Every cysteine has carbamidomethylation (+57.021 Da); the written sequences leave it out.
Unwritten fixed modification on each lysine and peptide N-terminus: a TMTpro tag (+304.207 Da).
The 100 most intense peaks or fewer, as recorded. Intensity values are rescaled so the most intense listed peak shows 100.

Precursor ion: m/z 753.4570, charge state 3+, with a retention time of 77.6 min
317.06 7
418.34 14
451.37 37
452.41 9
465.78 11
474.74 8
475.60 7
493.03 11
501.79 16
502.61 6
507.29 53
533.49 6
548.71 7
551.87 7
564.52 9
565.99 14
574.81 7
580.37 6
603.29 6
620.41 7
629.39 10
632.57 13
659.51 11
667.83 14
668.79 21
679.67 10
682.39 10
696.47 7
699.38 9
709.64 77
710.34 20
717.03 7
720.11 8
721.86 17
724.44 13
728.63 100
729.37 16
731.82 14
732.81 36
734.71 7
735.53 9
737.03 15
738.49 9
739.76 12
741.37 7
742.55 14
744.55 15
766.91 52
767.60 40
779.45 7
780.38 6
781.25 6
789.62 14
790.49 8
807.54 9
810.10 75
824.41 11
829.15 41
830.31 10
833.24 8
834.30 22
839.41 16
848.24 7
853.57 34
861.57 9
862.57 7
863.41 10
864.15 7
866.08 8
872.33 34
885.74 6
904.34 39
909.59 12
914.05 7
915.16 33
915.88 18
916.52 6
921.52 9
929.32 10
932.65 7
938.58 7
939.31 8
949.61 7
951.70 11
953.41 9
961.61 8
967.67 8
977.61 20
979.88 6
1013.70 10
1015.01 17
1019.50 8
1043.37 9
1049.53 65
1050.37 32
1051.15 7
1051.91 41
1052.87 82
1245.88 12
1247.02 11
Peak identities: [(451.37, "y1+ +K"), (580.37, "y2+ +E"), (564.52, "y4++ +DK"), (679.67, "y6++ +TE"), (829.15, "y9++ +EGL"), (885.74, "y10++ +L"), (921.52, "y11++ +A"), (418.34, "b1+ +L"), (501.79, "b7++"), (904.34, "b11++"), (493.03, "b7-H2O++"), (452.41, "y1+ isotope")]
Peptide candidates:
1. LALEGLTEDKEK (confidence 0.90)
Modifications: only the fixed ones
Matched intensity: 12%
Bonds covered: 8 of 11
Source protein: Golgin subfamily B member 1 (GOLGB1, Q14789)
Residues: 1574-1585
Organism: Homo sapiens

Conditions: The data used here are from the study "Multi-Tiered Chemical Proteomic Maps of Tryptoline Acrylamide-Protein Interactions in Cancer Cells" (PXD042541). The sample is from Homo sapiens. Sample details: strain: Ramos; material: cells. The digest was prepared with trypsin. The fragments were produced by CID. Fragment m/z values are accurate only to about 0.5.